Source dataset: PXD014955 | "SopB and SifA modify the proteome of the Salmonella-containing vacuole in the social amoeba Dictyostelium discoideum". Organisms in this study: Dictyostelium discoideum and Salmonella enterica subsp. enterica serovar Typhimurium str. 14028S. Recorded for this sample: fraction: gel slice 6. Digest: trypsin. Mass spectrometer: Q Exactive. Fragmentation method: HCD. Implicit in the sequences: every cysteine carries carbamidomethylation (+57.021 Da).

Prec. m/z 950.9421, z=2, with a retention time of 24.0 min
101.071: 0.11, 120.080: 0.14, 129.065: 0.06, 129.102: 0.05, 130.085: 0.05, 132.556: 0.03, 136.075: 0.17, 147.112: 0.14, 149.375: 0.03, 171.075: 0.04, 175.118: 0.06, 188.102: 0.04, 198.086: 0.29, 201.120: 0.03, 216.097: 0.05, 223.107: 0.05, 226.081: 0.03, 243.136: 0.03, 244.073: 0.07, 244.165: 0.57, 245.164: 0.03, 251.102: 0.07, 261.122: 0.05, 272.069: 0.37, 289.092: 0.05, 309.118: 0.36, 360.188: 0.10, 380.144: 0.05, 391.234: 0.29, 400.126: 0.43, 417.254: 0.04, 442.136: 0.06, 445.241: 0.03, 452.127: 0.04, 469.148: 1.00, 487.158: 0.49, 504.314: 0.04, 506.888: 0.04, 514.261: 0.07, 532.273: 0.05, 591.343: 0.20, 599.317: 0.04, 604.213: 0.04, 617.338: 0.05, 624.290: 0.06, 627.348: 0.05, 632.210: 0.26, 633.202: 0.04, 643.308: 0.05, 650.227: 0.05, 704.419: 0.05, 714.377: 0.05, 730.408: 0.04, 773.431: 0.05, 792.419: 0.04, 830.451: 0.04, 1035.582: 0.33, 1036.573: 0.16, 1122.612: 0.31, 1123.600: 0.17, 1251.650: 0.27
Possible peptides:
  [-17.0265]-QCQSYESPSFLSLFPK - 99%
Modifications: cyclisation to pyroglutamate on the N-terminus
Error: -0.9 ppm
Matched intensity: 75%
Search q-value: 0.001
Fragment matches: immonium Q 101.071, immonium F 120.080, y1-H2O 129.102, y1-NH3 130.085, immonium Y 136.075, y1 147.112, int. QS-CO 188.102, int. QS-H2O 198.086, int. LS 201.120, int. QS 216.097, int. SY-CO 223.107, a2 244.073, y2 244.165, int. SY 251.102, b2 272.069, int. SYE 380.144, y3 391.234, b3 400.126, int. PSFL 445.241, b4-H2O 469.148, b4 487.158, y4 504.314, int. PSFLS 532.273, y5 591.343, b5-H2O 632.210, b5 650.227, y9 1035.582, y10 1122.612, y11 1251.650